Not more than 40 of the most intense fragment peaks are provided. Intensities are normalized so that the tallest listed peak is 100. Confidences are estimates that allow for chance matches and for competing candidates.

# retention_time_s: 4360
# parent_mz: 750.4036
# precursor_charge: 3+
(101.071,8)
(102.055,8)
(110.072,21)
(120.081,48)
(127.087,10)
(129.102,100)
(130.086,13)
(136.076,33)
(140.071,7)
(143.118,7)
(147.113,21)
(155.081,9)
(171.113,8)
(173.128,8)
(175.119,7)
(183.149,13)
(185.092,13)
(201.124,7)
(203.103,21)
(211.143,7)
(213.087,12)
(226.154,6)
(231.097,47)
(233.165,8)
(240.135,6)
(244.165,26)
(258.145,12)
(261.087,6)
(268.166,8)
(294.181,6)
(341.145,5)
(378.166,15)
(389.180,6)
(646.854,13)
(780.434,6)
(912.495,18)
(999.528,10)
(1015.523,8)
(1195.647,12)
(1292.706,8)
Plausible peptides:
* TEFLGAAPLGPPVSPPHVSTFK 90%
Elemental formula: C106H161N25O29; Monoisotopic mass: 2248.1892 Da; Precursor error: -0.1 ppm; Cleavages seen: 9 of 21; Protein match: Endothelial PAS domain-containing protein 1 (EPAS1, Q99814); Species: Homo sapiens; Neutral mass: 2248.189 Da; Residues whose order the peaks leave open: T1-E2, L4-A7, P8-G10, P12-V13, P15-T20
Annotated peaks: 102.055: imm E | 110.072: imm H | 120.081: imm F | 127.087: int. GP-28 | 129.102: y1-18 | 130.086: y1-17 | 143.118: int. LG-28 | 147.113: y1 | 155.081: int. GP | 171.113: int. LG | 183.149: int. PL-28 | 185.092: int. SP | 203.103: a2 | 211.143: int. PL | 213.087: b2-18 | 231.097: b2 | 240.135: int. AAP | 268.166: int. PLG | 294.181: y2 | 378.166: b3 | 646.854: y12^2 | 780.434: y15^2 | 912.495: y8 | 999.528: y9 | 1195.647: y11 | 1292.706: y12

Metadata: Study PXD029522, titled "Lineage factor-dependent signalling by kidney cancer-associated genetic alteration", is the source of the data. The sample under study is from Homo sapiens. Experimental condition: material: cells; health: clear cell renal cell carcinoma; treatment: anti-HIF2A pull-down. The protease here was trypsin. Which instrument and fragmentation? Q Exactive and HCD.